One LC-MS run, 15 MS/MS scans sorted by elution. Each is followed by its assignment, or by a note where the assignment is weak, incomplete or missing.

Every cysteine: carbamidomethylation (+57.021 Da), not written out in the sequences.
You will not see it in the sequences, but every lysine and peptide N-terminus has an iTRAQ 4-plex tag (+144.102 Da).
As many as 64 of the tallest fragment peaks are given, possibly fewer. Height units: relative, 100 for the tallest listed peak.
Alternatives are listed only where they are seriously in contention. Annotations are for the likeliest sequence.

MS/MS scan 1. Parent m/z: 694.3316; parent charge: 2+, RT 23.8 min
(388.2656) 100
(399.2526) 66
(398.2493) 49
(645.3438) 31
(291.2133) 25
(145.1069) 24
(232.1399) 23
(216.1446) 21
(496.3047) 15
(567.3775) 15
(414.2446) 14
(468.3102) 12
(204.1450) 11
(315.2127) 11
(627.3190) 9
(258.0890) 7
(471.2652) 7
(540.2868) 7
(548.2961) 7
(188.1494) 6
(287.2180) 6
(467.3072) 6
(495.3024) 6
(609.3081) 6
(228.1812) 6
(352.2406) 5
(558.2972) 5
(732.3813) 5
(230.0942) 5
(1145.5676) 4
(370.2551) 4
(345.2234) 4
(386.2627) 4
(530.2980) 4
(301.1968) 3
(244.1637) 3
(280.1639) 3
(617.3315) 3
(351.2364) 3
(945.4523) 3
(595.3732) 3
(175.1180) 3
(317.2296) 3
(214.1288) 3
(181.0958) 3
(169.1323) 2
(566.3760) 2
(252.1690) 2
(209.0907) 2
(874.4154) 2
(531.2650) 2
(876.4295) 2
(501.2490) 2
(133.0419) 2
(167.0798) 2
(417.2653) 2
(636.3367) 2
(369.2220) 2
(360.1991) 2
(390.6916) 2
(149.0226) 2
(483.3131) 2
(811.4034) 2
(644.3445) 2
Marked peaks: 291.2133 (y1 +K); 388.2656 (y2 +P); 548.2961 (y3 +C); 645.3438 (y4 +P); 732.3813 (y5 +S); 876.4295 (y7 +GS); 232.1399 (b1 +S); 345.2234 (b2 +L); 370.2551 (y2-H2O); 531.2650 (y3-NH3); 945.4523 (y8-H3PO4); 414.2446 (b3-H3PO4); 471.2652 (b4-H3PO4); 558.2972 (b5-H3PO4); 204.1450 (a1); 317.2296 (a2); 230.0942 (int PC-CO); 258.0890 (int PC); 133.0419 (immonium C(cam)); 145.1069 (tag ion)
Best match: SLS[+79.9663]GSSPCPK, probability 0.99
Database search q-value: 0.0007
Neutral mass: 1386.649 Da
Order taken from the database: G4-S5

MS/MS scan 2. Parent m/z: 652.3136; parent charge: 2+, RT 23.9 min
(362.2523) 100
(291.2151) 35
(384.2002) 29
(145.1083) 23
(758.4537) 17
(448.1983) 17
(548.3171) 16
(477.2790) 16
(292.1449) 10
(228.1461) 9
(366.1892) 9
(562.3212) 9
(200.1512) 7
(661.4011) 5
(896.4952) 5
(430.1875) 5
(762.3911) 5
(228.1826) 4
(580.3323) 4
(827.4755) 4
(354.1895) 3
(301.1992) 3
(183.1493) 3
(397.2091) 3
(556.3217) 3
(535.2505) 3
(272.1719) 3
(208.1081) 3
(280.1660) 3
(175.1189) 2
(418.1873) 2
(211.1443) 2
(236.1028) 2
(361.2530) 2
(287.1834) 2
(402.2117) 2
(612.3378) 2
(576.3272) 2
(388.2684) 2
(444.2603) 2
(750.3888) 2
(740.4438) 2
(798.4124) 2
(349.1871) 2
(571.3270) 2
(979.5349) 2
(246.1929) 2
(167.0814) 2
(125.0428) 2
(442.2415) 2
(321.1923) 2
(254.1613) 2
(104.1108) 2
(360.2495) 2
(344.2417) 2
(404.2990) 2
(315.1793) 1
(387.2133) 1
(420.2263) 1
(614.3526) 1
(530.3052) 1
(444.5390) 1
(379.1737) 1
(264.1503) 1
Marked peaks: 291.2151 (y1 +K); 362.2523 (y2 +A); 477.2790 (y3 +D); 548.3171 (y4 +A); 661.4011 (y5 +L); 758.4537 (y6 +P); 292.1449 (b1 +M[+15.9949]); 379.1737 (b2 +S); 344.2417 (y2-H2O); 530.3052 (y4-H2O); 740.4438 (y6-H2O); 827.4755 (y7-H3PO4); 315.1793 (b2-CH4SO); 448.1983 (b3-H3PO4); 264.1503 (a1); 183.1493 (int PL-CO); 211.1443 (int PL); 397.2091 (int PLAD); 145.1083 (tag ion)
Best match: M[+15.9949]SS[+79.9663]PLADAK, probability 0.99
Neutral mass: 1302.613 Da
Order taken from the database: none

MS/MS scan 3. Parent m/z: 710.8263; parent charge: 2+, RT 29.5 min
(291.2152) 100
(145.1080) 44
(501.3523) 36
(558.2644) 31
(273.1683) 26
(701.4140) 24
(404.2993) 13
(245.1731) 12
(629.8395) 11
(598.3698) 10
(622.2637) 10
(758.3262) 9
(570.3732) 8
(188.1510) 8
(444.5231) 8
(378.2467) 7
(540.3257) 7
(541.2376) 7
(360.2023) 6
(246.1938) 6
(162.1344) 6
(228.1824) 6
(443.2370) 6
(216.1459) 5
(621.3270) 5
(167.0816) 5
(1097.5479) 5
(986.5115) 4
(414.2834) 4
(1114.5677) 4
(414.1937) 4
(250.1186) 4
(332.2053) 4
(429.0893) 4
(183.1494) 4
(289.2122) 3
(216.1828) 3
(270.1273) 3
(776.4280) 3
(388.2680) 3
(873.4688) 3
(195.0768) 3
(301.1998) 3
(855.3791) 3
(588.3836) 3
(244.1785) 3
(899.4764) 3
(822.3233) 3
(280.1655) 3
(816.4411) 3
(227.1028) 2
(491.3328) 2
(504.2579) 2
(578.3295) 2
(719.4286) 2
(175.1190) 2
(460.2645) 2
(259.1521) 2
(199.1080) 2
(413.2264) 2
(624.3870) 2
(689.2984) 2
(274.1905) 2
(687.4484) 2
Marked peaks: 291.2152 (y1 +K); 404.2993 (y2 +I); 501.3523 (y3 +P); 273.1683 (b1 +Q); 360.2023 (b2 +S); 622.2637 (b4 +M[+15.9949]D); 274.1905 (y1-NH3); 570.3732 (y4-H3PO4); 701.4140 (y5-H3PO4); 816.4411 (y6-H3PO4); 443.2370 (b3-CH4SO); 558.2644 (b4-CH4SO); 822.3233 (b6-H3PO4); 245.1731 (a1); 332.2053 (a2); 145.1080 (tag ion)
Best match: QSM[+15.9949]DMS[+79.9663]PIK, probability 0.99
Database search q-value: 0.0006
Neutral mass: 1419.638 Da
Order taken from the database: M3-D4, M5-S6

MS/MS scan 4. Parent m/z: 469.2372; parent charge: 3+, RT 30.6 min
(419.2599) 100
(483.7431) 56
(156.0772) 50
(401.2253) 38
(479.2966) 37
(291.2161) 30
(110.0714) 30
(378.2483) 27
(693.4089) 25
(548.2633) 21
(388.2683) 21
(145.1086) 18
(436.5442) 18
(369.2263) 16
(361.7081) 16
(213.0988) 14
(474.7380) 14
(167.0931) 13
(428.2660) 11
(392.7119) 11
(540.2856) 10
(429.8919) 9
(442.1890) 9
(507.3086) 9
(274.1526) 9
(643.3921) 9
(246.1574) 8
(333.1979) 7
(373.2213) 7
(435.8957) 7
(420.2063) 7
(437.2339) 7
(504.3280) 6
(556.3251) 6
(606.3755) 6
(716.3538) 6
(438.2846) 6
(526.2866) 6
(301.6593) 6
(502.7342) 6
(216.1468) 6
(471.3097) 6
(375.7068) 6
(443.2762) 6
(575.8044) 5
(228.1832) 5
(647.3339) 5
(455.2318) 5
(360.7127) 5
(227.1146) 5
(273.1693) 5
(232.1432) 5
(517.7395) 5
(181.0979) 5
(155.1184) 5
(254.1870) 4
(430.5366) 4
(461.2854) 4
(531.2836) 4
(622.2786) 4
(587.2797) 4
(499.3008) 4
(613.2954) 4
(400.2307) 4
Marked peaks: 291.2161 (y1 +K); 378.2483 (y2 +S); 479.2966 (y3 +T); 273.1693 (b1 +Q); 420.2063 (b2 +M[+15.9949]); 548.2633 (b3 +Q); 647.3339 (b4 +V); 461.2854 (y3-H2O); 716.3538 (b5-H3PO4); 145.1086 (tag ion)
Best match: QM[+15.9949]QVS[+79.9663]LTSK, probability 0.99
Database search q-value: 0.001
Neutral mass: 1404.690 Da
Order taken from the database: S5-L6

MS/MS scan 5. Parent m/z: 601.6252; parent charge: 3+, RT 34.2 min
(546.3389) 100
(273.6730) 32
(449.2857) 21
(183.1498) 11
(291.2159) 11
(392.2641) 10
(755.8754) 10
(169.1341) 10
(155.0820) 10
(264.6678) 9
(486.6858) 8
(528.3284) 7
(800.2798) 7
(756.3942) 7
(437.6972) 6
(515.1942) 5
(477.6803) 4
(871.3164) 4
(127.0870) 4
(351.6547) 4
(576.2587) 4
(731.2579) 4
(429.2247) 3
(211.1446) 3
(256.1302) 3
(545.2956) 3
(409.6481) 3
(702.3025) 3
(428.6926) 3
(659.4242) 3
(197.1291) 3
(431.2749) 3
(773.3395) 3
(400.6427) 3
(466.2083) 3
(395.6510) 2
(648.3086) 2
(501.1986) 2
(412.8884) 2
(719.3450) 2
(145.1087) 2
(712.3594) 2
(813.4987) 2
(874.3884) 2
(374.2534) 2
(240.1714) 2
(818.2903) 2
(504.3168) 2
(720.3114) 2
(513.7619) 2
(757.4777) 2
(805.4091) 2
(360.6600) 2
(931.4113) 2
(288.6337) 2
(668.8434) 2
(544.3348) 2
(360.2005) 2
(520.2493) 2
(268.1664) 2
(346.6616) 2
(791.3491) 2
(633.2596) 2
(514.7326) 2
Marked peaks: 291.2159 (y1 +K); 392.2641 (y2 +T); 449.2857 (y3 +G); 546.3389 (y4 +P); 273.6730 (y4++); 659.4242 (y5 +L); 813.4987 (y7 +GP); 360.2005 (b2 +TN); 731.2579 (b5 +S[+79.9663]M[+15.9949]G); 818.2903 (b6 +S); 374.2534 (y2-H2O); 431.2749 (y3-H2O); 528.3284 (y4-H2O); 264.6678 (y4-H2O++); 429.2247 (b3-H3PO4); 576.2587 (b4-H3PO4); 720.3114 (b6-H3PO4); 800.2798 (b6-H2O); 791.3491 (b7-H3PO4); 871.3164 (b7-H2O); 127.0870 (int GP-CO); 155.0820 (int GP); 183.1498 (int PL-CO); 211.1446 (int PL); 256.1302 (int TGP); 268.1664 (int GPL); 145.1087 (tag ion)
Best match: TNS[+79.9663]M[+15.9949]GSATGPLPGTK, probability 0.98
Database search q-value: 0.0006
Neutral mass: 1801.854 Da
Order taken from the database: T1-N2, S3-G5, A7-T8, G9-P10

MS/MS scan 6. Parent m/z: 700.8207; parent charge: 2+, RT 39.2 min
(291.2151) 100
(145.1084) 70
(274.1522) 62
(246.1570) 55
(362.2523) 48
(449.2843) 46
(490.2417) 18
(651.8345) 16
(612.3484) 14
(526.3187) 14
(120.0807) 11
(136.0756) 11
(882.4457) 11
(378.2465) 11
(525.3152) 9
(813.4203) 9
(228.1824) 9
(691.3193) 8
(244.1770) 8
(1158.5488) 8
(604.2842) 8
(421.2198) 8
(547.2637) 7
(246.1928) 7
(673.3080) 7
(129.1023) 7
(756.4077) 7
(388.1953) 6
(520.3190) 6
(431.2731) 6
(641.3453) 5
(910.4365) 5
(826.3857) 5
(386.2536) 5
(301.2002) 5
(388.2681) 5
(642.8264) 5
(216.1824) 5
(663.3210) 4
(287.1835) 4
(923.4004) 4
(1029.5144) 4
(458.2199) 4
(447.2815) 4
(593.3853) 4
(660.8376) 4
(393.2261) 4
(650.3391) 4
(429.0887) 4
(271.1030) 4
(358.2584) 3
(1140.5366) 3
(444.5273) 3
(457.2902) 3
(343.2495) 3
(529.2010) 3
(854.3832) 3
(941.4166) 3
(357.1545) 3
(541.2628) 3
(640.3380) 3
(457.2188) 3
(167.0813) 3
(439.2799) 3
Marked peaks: 291.2151 (y1 +K); 362.2523 (y2 +A); 449.2843 (y3 +S); 612.3484 (y4 +Y); 756.4077 (y6 +GS); 813.4203 (y7 +G); 274.1522 (b1 +E); 421.2198 (b2 +F); 431.2731 (y3-H2O); 882.4457 (y8-H3PO4); 1029.5144 (y9-H3PO4); 490.2417 (b3-H3PO4); 547.2637 (b4-H3PO4); 604.2842 (b5-H3PO4); 691.3193 (b6-H3PO4); 854.3832 (b7-H3PO4); 941.4166 (b8-H3PO4); 246.1570 (a1); 393.2261 (a2); 651.8345 (precursor-H3PO4++); 120.0807 (immonium F); 136.0756 (immonium Y); 145.1084 (tag ion)
Best match: EFS[+79.9663]GGSYSAK, probability 0.99
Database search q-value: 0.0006
Neutral mass: 1399.627 Da
Order taken from the database: G5-S6

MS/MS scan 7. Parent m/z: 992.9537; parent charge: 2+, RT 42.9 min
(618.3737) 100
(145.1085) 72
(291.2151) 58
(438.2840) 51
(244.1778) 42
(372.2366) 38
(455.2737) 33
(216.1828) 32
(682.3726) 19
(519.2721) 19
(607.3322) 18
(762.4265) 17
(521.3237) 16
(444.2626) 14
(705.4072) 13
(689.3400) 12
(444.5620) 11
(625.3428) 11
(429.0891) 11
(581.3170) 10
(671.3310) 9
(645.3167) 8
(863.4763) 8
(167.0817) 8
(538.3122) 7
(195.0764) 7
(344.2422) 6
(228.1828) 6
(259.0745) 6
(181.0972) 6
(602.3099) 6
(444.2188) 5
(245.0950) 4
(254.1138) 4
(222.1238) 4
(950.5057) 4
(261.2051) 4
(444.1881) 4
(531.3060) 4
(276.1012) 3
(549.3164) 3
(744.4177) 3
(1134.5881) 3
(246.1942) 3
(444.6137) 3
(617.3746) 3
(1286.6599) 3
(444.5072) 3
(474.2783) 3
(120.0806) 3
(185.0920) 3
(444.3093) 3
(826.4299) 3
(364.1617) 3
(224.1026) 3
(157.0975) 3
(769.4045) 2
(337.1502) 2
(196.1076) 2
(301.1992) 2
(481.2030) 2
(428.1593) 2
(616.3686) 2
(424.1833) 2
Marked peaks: 291.2151 (y1 +K); 438.2840 (y2 +F); 682.3726 (y4 +PM[+15.9949]); 769.4045 (y5 +S); 826.4299 (y6 +G); 244.1778 (b1 +V); 372.2366 (b2 +Q); 519.2721 (b3 +M[+15.9949]); 521.3237 (y3-CH4SO); 618.3737 (y4-CH4SO); 705.4072 (y5-CH4SO); 762.4265 (y6-CH4SO); 863.4763 (y7-CH4SO); 950.5057 (y8-CH4SO); 1134.5881 (y10-CH4SO); 455.2737 (b3-CH4SO); 602.3099 (b4-H2O); 689.3400 (b5-H3PO4); 216.1828 (a1); 344.2422 (a2); 120.0806 (immonium F); 145.1085 (tag ion)
Best match: VQM[+15.9949]TS[+79.9663]PSSTGSPM[+15.9949]FK, probability 0.50; VQM[+15.9949]T[+79.9663]SPSSTGSPM[+15.9949]FK, probability 0.35; VQM[+15.9949]TSPSS[+79.9663]TGSPM[+15.9949]FK, probability 0.05
Neutral mass: 1983.893 Da

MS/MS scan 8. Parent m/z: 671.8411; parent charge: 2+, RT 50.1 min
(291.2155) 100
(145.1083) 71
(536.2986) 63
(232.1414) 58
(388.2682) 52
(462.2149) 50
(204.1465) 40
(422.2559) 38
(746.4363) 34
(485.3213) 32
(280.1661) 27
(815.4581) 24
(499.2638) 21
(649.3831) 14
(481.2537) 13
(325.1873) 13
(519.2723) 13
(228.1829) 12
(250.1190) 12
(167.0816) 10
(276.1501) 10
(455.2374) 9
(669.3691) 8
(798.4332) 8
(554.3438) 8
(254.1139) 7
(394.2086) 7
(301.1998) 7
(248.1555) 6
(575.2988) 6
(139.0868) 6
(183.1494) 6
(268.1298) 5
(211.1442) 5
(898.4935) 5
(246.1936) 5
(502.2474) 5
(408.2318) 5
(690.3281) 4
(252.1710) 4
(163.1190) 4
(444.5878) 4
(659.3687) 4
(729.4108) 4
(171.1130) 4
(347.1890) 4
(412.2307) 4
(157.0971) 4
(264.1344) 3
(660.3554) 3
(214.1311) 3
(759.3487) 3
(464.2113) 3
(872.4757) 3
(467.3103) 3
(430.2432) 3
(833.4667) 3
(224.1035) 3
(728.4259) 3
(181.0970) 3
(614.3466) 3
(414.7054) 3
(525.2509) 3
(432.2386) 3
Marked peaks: 291.2155 (y1 +K); 422.2559 (y2 +M); 536.2986 (y3 +N); 649.3831 (y4 +L); 746.4363 (y5 +P); 232.1414 (b1 +S); 430.2432 (b3 +PT); 519.2723 (y3-NH3); 729.4108 (y5-NH3); 815.4581 (y6-H3PO4); 408.2318 (y6-H3PO4++); 412.2307 (b3-H2O); 499.2638 (b4-H3PO4); 204.1465 (a1); 301.1998 (a2); 183.1494 (int PL-CO); 211.1442 (int PL); 325.1873 (int PLN); 145.1083 (tag ion)
Best match: SPTS[+79.9663]PLNMK, probability 0.90
Neutral mass: 1341.668 Da
Order taken from the database: P2-T3

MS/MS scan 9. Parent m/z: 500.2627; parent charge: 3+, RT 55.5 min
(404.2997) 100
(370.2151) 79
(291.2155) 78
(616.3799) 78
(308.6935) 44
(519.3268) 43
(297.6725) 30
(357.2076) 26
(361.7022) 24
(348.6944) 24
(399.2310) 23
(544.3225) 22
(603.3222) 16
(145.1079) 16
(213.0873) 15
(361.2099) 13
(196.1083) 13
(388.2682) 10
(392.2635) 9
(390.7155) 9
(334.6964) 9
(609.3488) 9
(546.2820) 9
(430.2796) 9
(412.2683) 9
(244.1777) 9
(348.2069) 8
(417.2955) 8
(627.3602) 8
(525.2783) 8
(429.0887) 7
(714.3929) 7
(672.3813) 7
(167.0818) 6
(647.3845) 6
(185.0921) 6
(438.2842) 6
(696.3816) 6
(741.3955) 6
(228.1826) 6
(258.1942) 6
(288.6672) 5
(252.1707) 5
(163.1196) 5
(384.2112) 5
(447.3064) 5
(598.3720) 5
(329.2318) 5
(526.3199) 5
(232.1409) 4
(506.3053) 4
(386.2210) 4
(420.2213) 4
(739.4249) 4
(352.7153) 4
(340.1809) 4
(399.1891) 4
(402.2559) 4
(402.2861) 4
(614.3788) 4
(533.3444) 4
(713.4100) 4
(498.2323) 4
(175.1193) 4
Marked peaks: 291.2155 (y1 +K); 404.2997 (y2 +L); 519.3268 (y3 +D); 616.3799 (y4 +P); 308.6935 (y4++); 258.1942 (b1 +L); 329.2318 (b2 +A); 430.2796 (b3 +T); 544.3225 (b4 +N); 598.3720 (y4-H2O); 412.2683 (b3-H2O); 627.3602 (b5-H3PO4); 714.3929 (b6-H3PO4); 402.2861 (a3); 185.0921 (int PD-CO); 213.0873 (int PD); 145.1079 (tag ion)
Best match: LATNT[+79.9663]SAPDLK, probability 0.65; LATNTS[+79.9663]APDLK, probability 0.35
Neutral mass: 1497.766 Da

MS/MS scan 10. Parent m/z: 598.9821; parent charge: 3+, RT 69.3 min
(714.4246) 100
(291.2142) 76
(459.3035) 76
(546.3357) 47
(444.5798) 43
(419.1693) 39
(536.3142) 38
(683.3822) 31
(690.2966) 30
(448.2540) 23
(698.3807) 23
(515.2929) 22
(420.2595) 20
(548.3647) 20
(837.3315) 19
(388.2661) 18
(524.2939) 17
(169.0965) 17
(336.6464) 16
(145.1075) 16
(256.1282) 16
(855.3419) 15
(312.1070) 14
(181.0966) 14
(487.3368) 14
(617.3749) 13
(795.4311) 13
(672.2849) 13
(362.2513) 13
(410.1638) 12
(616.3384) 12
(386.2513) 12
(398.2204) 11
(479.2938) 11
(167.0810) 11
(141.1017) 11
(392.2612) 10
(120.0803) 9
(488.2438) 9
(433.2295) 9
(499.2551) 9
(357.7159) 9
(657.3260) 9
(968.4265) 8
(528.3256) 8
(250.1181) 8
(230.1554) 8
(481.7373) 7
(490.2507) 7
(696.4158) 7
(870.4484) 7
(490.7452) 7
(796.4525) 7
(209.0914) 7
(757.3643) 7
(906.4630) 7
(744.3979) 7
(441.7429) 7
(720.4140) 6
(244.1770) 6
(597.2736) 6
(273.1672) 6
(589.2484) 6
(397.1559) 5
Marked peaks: 291.2142 (y1 +K); 362.2513 (y2 +A); 459.3035 (y3 +P); 230.1554 (y3++); 546.3357 (y4 +S); 617.3749 (y5 +A); 714.4246 (y6 +P); 357.7159 (y6++); 312.1070 (b1 +S[+79.9663]); 855.3419 (b6); 968.4265 (b7 +L); 528.3256 (y4-H2O); 696.4158 (y6-H2O); 589.2484 (b4-H2O); 690.2966 (b5-H2O); 757.3643 (b6-H3PO4); 837.3315 (b6-H2O); 870.4484 (b7-H3PO4); 141.1017 (int PA-CO); 169.0965 (int PA); 256.1282 (int PAS); 657.3260 (int PPTTM[+15.9949]L); 145.1075 (tag ion)
Best match: S[+79.9663]PPTTM[+15.9949]LLPASPAK, probability 0.95
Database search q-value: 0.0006
Neutral mass: 1793.924 Da
Order taken from the database: P2-M6

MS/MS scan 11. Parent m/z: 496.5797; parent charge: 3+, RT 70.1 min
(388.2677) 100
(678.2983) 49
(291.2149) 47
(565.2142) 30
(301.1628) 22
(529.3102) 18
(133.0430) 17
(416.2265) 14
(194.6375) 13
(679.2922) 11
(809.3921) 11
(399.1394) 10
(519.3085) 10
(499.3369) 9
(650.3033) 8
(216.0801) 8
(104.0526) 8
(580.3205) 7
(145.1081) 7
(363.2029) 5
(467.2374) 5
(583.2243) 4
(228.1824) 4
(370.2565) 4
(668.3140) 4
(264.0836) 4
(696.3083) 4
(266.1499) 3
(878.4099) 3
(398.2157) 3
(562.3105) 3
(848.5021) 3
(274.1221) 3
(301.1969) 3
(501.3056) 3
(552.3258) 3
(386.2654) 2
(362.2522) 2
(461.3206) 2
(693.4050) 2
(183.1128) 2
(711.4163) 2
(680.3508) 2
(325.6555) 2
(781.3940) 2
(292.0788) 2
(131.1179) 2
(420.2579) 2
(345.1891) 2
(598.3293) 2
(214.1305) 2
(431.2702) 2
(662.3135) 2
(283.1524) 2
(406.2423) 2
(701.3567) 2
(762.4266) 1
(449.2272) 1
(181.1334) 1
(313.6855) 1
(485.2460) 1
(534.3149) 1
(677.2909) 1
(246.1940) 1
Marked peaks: 291.2149 (y1 +K); 388.2677 (y2 +P); 194.6375 (y2++); 519.3085 (y3 +M); 399.1394 (b2 +SS[+79.9663]); 583.2243 (b4 +PS); 696.3083 (b5 +I); 809.3921 (b6 +I); 370.2565 (y2-H2O); 662.3135 (y4-NH3); 301.1628 (b2-H3PO4); 398.2157 (b3-H3PO4); 485.2460 (b4-H3PO4); 565.2142 (b4-H2O); 598.3293 (b5-H3PO4); 678.2983 (b5-H2O); 711.4163 (b6-H3PO4); 668.3140 (a5); 781.3940 (a6); 264.0836 (int CM-CO); 274.1221 (int IC); 292.0788 (int CM); 104.0526 (immonium M); 133.0430 (immonium C(cam)); 145.1081 (tag ion)
Best match: SS[+79.9663]PSIICMPK, probability 0.80; S[+79.9663]SPSIICMPK, probability 0.20
Neutral mass: 1486.717 Da

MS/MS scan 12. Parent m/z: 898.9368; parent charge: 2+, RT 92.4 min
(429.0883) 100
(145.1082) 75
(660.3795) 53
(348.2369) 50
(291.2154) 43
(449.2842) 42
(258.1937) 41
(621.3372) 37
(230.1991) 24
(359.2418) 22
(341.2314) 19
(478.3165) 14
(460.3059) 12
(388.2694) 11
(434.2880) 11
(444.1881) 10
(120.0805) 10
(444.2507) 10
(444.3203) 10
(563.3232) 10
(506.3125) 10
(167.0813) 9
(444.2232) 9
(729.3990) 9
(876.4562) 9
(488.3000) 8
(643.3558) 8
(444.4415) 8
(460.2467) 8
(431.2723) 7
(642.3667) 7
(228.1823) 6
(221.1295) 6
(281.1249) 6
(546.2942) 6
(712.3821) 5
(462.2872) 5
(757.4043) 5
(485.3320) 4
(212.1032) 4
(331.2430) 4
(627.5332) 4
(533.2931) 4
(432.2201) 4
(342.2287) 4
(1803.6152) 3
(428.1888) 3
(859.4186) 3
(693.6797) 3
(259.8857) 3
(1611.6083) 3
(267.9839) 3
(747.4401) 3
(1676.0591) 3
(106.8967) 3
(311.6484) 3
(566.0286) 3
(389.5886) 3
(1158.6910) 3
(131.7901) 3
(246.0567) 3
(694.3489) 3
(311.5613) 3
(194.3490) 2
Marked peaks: 291.2154 (y1 +K); 348.2369 (y2 +G); 449.2842 (y3 +T); 563.3232 (y4 +N); 660.3795 (y5 +P); 258.1937 (b1 +L); 359.2418 (b2 +T); 506.3125 (b3 +F); 621.3372 (b4 +D); 431.2723 (y3-H2O); 642.3667 (y5-H2O); 643.3558 (y5-NH3); 729.3990 (y6-H3PO4); 341.2314 (b2-H2O); 488.3000 (b3-H2O); 230.1991 (a1); 331.2430 (a2); 478.3165 (a3); 212.1032 (int PN); 120.0805 (immonium F); 145.1082 (tag ion)
Best match: LTFDTTFS[+79.9663]PNTGK, probability 0.90
Neutral mass: 1795.859 Da
Order taken from the database: T5-S8

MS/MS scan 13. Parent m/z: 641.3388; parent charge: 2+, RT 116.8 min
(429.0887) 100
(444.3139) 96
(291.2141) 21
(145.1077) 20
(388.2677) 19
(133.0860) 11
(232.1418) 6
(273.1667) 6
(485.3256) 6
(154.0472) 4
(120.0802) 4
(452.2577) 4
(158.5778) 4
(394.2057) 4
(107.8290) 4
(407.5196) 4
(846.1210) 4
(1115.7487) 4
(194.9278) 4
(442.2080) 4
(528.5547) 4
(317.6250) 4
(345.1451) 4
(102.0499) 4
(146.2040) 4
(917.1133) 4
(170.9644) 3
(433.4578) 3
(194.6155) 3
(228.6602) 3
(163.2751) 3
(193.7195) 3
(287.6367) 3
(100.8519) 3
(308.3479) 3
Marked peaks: 291.2141 (y1 +K); 388.2677 (y2 +P); 485.3256 (y3 +P); 232.1418 (b1 +S); 145.1077 (tag ion)
Best match: SPITSS[+79.9663]PPK, probability 0.50; SPIT[+79.9663]SSPPK, probability 0.20; SPITS[+79.9663]SPPK, probability 0.20
Neutral mass: 1280.663 Da

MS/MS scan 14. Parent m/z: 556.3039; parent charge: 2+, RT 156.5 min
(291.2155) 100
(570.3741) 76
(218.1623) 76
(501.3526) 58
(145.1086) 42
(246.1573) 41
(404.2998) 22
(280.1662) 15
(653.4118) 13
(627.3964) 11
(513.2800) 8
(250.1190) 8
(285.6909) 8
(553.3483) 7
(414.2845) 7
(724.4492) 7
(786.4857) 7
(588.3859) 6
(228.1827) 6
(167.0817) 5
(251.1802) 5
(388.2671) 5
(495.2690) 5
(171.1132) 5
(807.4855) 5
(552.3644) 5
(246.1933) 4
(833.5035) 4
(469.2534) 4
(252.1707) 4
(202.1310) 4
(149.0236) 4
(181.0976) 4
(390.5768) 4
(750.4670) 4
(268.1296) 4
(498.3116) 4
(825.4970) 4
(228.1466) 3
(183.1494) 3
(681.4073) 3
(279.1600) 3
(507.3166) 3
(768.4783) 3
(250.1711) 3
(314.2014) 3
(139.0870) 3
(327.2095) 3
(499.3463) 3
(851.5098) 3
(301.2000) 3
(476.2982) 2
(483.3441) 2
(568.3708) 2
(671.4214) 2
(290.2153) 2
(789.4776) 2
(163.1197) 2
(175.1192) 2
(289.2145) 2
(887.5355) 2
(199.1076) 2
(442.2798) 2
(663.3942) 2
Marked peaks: 291.2155 (y1 +K); 404.2998 (y2 +I); 501.3526 (y3 +P); 588.3859 (y4 +S); 246.1573 (b1 +T); 483.3441 (y3-H2O); 570.3741 (y4-H2O); 285.6909 (y4-H2O++); 671.4214 (y5-H3PO4); 768.4783 (y6-H3PO4); 513.2800 (b4-H3PO4); 218.1623 (a1); 507.3166 (precursor-H3PO4++); 145.1086 (tag ion)
Best match: TPT[+79.9663]SPIK, probability 0.55; TPTS[+79.9663]PLK, probability 0.35
Neutral mass: 1110.593 Da

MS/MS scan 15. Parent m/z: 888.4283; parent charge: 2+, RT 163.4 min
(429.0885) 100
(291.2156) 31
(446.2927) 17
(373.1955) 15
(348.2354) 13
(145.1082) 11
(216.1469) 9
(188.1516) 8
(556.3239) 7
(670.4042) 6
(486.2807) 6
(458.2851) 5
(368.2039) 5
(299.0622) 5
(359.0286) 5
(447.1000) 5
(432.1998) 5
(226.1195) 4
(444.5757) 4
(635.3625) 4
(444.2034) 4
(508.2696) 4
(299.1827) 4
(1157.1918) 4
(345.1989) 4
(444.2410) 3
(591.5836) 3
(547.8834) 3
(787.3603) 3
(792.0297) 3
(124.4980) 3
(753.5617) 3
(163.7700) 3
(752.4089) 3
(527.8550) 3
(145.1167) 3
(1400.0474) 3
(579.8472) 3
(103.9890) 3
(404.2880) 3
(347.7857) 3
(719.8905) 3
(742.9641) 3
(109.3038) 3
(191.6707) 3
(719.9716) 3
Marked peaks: 291.2156 (y1 +K); 348.2354 (y2 +G); 670.4042 (y5 +PQP); 216.1469 (b1 +A); 556.3239 (y4-NH3); 299.1827 (b2-CH4SO); 432.1998 (b3-H3PO4); 188.1516 (a1); 145.1082 (tag ion)
Best match: AM[+15.9949]S[+79.9663]TTSISSPQPGK, probability 0.45; AM[+15.9949]STTSISS[+79.9663]PQPGK, probability 0.20; AM[+15.9949]STTSIS[+79.9663]SPQPGK, probability 0.05; AM[+15.9949]STTS[+79.9663]ISSPQPGK, probability 0.05
Neutral mass: 1774.842 Da

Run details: The sample was taken from Homo sapiens. Quantitative phosphoproteomics comparing a metastatic clone of the colorectal cancer cell line HCT116 with its non-metastatic parent clone. Conditions of this sample: strain: HCT116; material: cells; extract: IMAC phosphopeptide enrichment; itraq mix: metastatic clone (116, 117) and non-metastatic parent clone (114, 115). The proteins had been digested by trypsin. The measurements were made on LTQ Orbitrap Velos.